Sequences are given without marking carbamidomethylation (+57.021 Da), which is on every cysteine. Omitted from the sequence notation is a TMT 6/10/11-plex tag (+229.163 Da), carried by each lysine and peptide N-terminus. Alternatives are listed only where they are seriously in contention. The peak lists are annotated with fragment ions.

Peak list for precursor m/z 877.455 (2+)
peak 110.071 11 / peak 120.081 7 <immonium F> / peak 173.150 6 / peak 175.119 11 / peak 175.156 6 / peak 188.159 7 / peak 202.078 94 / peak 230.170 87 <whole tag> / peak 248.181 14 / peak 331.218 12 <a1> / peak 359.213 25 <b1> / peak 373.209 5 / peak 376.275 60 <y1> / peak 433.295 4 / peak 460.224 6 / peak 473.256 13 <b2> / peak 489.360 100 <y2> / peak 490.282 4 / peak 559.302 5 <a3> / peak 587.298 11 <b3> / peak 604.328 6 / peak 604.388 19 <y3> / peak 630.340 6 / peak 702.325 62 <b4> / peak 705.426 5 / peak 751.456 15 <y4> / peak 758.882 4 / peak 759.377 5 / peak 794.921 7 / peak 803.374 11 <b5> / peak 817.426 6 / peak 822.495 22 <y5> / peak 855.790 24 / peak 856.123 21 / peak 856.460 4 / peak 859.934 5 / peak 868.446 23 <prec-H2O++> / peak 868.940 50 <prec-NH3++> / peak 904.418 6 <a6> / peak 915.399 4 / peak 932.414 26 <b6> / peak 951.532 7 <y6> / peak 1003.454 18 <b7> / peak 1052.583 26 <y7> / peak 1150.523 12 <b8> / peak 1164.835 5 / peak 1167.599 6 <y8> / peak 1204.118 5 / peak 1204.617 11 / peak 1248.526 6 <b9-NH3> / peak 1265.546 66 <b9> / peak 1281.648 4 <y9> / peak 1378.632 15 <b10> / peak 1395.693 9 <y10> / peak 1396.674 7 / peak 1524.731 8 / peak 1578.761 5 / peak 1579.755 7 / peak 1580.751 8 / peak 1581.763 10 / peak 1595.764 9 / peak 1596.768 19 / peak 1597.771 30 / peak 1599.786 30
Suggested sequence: ENNDTEAFDLK (99%)
Calculated monoisotopic mass: 1752.8936 Da
Share of listed intensity explained: 63%
Cleavages seen: 10 of 10
Protein: DUF4468 domain-containing protein (EU348_16125, A0A411DQM2)
Location: 152-162
Measured neutral mass: 1752.895 Da

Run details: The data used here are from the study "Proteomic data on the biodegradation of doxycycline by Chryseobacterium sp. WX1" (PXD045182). The specimen is from Chryseobacterium sp. P567. Sample details: strain: WX1; material: cells; time: 24 h; medium: doxycycline degradation medium. Protein cleavage by trypsin. Instrument: Orbitrap Exploris 480 (fragmentation by HCD).